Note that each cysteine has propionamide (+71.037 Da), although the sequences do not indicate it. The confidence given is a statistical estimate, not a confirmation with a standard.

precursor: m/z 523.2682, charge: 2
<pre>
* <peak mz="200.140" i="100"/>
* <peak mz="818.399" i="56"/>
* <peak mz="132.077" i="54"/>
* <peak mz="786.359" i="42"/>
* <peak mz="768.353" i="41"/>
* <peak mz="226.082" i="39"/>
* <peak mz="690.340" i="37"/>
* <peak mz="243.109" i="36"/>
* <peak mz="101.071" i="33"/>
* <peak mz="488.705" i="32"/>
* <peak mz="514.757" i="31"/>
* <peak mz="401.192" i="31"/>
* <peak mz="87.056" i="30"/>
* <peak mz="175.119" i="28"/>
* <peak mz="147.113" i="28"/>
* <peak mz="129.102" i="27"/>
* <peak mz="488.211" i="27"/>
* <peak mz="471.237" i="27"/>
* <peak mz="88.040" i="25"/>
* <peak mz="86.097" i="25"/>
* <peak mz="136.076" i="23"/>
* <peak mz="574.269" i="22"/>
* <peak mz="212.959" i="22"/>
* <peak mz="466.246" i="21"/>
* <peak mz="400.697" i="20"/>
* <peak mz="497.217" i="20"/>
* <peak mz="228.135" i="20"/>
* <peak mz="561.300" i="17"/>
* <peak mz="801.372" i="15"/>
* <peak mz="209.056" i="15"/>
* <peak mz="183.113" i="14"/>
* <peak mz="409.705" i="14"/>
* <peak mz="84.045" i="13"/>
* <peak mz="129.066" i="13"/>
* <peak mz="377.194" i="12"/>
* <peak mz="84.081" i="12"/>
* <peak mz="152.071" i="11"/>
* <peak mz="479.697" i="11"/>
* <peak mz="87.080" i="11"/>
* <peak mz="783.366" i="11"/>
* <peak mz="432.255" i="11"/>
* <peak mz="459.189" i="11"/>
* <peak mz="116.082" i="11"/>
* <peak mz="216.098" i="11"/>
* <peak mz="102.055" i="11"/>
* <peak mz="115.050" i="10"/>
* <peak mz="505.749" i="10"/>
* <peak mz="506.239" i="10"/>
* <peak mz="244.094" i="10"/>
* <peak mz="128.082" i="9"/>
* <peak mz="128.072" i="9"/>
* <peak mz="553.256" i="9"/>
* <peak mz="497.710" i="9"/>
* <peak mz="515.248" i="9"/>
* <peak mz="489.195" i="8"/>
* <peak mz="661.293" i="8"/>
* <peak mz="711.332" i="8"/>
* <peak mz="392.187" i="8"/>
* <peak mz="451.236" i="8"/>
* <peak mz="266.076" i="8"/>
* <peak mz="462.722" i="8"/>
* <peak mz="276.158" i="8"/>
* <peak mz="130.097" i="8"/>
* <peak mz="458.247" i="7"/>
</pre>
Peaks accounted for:
84.05 immonium E-H2O
84.08 immonium K-NH3
86.10 immonium L/I
87.06 a1+
101.07 immonium Q
102.06 immonium E
175.12 y1+
200.14 a2+
228.14 b2+
400.70 y6-H2O++
401.19 y6-NH3++
409.71 y6++
432.26 y3+
466.25 y7++
514.76 prec-NH3++
515.25 int QEEK
561.30 y4+
690.34 y5+
801.37 y6-NH3+
818.40 y6+
Assignment: NLQEEKER
Estimated confidence: very high
Lower-ranked matches: none
Molecular formula: C42H72N14O17
Monoisotopic mass: 1044.5200 Da
Share of listed intensity explained: 41%
Cleavages seen: 6 of 7
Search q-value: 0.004
Source protein: FAS-associated factor 2 (FAF2, Q2HJD0)
Location: 338-345
Taxon: Bos taurus
Observed mass: 1044.522 Da
Residues whose order the peaks leave open: K6-E7

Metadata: The sample material stems from Bos taurus. The study asks why Holstein dairy cows with high milk urea concentrations have lower renal clearance of urea, uric acid and creatinine. It compares renal clearance and the kidney cortex and medulla proteome of 9 high-milk-urea cows with 9 low-milk-urea cows kept on the same diet. Conditions of this sample: strain: German Holstein; material: kidney cortex and medulla; medium: total mixed ration, 15% crude protein. The proteins were cleaved with trypsin. Recorded on Q Exactive HF.